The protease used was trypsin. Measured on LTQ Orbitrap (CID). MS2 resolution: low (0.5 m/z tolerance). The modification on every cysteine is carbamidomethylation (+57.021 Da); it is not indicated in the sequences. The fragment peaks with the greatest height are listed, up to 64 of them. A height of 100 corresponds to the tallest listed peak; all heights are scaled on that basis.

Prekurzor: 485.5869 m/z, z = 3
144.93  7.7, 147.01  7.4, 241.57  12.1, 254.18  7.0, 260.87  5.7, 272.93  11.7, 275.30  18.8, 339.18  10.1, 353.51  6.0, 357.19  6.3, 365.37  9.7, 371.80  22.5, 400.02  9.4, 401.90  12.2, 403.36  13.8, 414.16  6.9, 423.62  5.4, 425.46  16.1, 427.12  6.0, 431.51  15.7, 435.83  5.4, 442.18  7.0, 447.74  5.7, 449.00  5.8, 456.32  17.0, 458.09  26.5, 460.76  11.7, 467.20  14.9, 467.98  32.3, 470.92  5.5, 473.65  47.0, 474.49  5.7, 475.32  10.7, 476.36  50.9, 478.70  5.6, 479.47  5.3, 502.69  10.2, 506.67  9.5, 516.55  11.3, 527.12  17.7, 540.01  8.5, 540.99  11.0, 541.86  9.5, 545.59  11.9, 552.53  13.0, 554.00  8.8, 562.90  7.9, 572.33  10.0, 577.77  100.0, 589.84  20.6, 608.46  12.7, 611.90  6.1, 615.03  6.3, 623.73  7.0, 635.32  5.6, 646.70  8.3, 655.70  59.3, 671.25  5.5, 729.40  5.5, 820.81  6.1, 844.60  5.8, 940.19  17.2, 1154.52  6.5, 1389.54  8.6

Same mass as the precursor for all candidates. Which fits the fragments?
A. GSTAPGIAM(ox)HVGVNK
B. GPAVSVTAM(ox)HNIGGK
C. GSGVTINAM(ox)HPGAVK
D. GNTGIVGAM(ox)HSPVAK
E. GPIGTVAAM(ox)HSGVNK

Choice C, GSGVTINAM(ox)HPGAVK.

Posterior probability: 0.99
Annotation: 147.01 y1 | 940.19 y9 | 527.12 y10^2+ | 1154.52 y11 | 577.77 y11^2+ | 655.70 y13^2+ | 144.93 b2 | 401.90 b5 | 540.99 b11^2+ | 272.93 a4